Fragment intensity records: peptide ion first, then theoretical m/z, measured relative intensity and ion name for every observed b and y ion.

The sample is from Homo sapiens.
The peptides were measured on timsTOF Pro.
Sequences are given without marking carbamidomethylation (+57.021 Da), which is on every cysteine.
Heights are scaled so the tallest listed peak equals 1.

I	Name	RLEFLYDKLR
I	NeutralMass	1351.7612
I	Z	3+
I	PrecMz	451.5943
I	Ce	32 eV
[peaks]
270.192 : 0.548 (b2)
399.235 : 1.000 (b3)
411.729 : 0.071 (b6(2+))
416.298 : 0.516 (y3)
531.325 : 0.675 (y4)
546.303 : 0.500 (b4)
659.388 : 0.532 (b5)
694.388 : 0.651 (y5)
$$$$

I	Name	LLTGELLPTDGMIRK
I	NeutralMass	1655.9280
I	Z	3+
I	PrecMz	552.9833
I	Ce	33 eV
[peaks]
328.223 : 0.322 (b3)
416.298 : 0.471 (y3)
459.247 : 0.471 (y8(2+))
514.287 : 0.241 (b5)
604.360 : 0.368 (y5)
719.387 : 0.316 (y6)
820.435 : 1.000 (y7)
917.487 : 0.190 (y8)
1030.571 : 0.057 (y9)
$$$$

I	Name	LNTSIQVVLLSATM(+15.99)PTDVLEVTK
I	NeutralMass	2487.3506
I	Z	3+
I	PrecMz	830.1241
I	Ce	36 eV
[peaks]
476.271 : 0.510 (y4)
501.279 : 0.412 (y9(2+))
574.797 : 1.000 (y10(2+))
589.356 : 0.307 (y5)
625.321 : 0.562 (y11(2+))
660.839 : 0.542 (y12(2+))
704.355 : 0.582 (y13(2+))
756.425 : 0.503 (b7)
855.493 : 0.627 (b8)
866.974 : 0.177 (y16(2+))
904.499 : 0.288 (y8)
1001.551 : 0.425 (y9)
1081.662 : 0.307 (b10)
1148.587 : 0.510 (y10)
1239.731 : 0.255 (b12)
1407.704 : 0.346 (y13)
$$$$